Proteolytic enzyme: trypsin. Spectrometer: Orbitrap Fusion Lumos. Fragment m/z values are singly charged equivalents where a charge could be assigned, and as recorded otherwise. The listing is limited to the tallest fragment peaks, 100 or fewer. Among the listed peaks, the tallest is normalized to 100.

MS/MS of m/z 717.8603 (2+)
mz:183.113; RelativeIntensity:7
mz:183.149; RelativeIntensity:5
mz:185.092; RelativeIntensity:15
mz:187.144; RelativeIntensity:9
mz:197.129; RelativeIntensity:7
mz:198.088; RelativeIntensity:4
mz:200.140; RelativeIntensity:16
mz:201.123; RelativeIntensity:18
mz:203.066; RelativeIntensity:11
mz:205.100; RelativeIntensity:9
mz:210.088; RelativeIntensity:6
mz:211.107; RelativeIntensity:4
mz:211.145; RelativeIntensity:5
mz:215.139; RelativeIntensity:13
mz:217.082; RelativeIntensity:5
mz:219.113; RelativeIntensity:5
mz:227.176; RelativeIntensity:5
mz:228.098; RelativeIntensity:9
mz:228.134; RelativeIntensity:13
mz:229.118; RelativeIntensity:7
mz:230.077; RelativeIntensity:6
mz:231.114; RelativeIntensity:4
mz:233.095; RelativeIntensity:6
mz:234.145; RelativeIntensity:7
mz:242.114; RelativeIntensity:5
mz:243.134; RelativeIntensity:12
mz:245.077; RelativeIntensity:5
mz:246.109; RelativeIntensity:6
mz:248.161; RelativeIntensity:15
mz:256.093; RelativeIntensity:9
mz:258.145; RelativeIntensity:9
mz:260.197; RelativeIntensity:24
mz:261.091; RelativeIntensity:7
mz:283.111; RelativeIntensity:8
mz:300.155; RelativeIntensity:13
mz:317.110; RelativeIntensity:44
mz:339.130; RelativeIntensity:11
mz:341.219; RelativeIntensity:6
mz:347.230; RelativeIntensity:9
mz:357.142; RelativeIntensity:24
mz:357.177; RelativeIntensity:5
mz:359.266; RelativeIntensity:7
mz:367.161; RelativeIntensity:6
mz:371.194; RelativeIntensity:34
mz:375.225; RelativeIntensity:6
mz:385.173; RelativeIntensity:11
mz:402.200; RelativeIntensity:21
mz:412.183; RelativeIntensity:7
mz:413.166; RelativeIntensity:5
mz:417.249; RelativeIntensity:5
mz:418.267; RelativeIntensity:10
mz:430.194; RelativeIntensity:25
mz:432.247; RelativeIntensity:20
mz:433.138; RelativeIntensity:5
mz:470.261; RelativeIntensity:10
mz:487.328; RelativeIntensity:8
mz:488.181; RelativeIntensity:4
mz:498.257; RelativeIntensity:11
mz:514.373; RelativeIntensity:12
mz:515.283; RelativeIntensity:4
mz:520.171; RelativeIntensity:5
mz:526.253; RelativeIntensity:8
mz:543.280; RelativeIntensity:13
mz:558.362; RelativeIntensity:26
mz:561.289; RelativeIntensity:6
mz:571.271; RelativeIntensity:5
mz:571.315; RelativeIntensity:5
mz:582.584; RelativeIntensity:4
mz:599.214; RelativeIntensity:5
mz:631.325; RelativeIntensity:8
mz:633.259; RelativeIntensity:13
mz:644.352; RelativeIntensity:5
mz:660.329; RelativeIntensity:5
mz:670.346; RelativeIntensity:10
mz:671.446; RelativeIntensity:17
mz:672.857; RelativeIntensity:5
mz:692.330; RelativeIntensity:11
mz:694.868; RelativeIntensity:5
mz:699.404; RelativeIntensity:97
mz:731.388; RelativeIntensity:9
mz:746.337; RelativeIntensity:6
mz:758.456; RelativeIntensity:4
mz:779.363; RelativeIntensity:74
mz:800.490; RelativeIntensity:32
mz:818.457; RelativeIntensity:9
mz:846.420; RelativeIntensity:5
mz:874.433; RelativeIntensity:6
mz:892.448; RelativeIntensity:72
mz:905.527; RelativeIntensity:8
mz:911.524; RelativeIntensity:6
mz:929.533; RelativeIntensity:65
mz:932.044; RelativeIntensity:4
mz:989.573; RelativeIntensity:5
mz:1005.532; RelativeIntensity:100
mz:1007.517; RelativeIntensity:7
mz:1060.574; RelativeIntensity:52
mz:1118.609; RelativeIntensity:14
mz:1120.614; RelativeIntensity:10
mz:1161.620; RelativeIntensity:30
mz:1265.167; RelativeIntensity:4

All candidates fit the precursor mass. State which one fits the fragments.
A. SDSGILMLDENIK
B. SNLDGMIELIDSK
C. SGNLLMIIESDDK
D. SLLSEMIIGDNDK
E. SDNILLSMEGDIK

Final answer: E, SDNILLSMEGDIK. Number of matched b and y ions: 3 for A, 3 for B, 0 for C, 1 for D and 14 for E.

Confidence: secure
Marked peaks: 1005.532 = y9, 779.363 = y7, 892.448 = y8, 317.110 = b3, 430.194 = b4, 260.197 = y2, 402.200 = a4, 432.247 = y4, 1118.609 = y10, 543.280 = b5, 203.066 = b2, 692.330 = y6, 526.253 = b5-NH3, 412.183 = b4-H2O, 341.219 = int(NIL), 375.225 = y3, 874.433 = b8, 561.289 = y5, 433.138 = int(MEGD), 413.166 = b4-NH3, 515.283 = a5